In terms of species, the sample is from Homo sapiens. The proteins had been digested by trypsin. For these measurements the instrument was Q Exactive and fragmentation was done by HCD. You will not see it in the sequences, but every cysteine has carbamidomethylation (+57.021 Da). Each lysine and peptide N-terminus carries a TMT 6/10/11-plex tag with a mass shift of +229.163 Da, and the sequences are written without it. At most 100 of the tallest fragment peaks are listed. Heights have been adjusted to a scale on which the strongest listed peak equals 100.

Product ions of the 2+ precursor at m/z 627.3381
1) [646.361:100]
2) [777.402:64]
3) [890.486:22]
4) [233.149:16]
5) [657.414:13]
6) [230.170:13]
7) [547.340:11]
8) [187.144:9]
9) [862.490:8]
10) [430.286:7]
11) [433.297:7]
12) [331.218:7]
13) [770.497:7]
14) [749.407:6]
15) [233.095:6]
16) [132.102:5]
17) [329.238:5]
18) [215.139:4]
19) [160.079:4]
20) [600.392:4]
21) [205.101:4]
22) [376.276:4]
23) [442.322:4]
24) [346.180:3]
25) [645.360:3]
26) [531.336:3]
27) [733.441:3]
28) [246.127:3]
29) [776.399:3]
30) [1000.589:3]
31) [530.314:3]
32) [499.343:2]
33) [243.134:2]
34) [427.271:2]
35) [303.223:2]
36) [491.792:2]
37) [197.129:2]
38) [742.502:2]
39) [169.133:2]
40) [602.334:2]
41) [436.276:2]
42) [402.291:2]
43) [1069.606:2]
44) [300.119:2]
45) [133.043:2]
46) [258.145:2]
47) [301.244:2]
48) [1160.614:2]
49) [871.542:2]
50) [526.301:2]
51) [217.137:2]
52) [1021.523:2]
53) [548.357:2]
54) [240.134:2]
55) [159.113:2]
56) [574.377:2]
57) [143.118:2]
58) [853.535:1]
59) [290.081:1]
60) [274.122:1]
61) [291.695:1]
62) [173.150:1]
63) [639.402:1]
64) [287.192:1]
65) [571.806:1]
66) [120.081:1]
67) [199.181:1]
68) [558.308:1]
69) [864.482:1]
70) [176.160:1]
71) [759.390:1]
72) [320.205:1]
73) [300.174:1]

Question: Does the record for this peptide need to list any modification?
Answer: Modifications to report: none.

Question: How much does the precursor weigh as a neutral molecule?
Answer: 1252.662 Da, calculated as (m/z − 1.00728) × 2.

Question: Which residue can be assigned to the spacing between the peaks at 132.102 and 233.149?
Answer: Between the peaks lies a gap of 101.047, matching threonine (T), for which the residue mass is 101.048.

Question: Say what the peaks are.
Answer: y1+ 132.102, int. MT-CO 205.101, y2-H2O+ 215.139, cleaved tag 230.170, int. MT 233.095, y2+ 233.149, a1+ 303.223, b1+ 331.218, y3-H2O+ 346.180, a2+ 402.291, b2+ 430.286, b3+ 531.336, b4+ 646.361, a5+ 749.407, b5-H2O+ 759.390, b5+ 777.402, a6+ 862.490, b6+ 890.486, b7+ 1021.523

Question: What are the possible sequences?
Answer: TVTDMLMTI
Match confidence: 99%